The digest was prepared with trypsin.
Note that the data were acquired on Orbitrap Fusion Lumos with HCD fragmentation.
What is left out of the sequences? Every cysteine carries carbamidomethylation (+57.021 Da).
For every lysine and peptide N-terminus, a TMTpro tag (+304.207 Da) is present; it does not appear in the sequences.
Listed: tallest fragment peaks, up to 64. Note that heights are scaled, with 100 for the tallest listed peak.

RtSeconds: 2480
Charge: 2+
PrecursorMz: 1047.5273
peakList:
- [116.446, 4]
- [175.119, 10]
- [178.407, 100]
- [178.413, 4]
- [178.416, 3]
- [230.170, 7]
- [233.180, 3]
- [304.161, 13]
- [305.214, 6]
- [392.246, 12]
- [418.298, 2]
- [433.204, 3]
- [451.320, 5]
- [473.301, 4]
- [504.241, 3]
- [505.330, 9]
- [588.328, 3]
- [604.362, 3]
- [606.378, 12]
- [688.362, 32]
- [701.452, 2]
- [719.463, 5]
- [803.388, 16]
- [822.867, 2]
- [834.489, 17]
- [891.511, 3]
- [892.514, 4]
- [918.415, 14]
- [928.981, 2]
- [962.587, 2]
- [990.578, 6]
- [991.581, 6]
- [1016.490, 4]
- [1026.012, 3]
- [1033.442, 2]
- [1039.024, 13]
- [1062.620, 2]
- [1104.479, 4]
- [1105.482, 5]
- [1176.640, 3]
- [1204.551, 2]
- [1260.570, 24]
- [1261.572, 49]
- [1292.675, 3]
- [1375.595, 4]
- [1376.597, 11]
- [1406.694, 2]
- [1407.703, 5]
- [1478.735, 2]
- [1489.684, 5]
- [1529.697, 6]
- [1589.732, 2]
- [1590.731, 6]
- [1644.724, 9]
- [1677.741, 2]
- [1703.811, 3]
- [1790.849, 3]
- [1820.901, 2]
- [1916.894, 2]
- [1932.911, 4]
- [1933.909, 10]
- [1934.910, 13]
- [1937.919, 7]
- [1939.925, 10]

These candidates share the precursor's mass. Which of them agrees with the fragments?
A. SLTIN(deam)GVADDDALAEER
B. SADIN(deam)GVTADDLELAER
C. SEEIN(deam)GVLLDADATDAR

A, i.e. SLTIN(deam)GVADDDALAEER. Matched b and y fragment ions: 21 for A, 3 for B and 2 for C.

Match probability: 99%
Matched peaks: 175.12 y1 | 304.16 y2 | 305.21 intact tag | 392.25 b1 | 433.20 y3 | 504.24 y4 | 505.33 b2 | 606.38 b3 | 688.36 y6 | 701.45 b4-H2O | 719.46 b4 | 803.39 y7 | 834.49 b5 | 891.51 b6 | 892.51 b6 isotope | 918.42 y8 | 962.59 a7 | 990.58 b7 | 991.58 b7 isotope | 1033.44 y9 | 1039.02 prec-NH3++ | 1104.48 y10 | 1105.48 y10 isotope | 1176.64 b9 | 1260.57 y12 | 1375.60 y13 | 1406.69 b11 | 1589.73 y15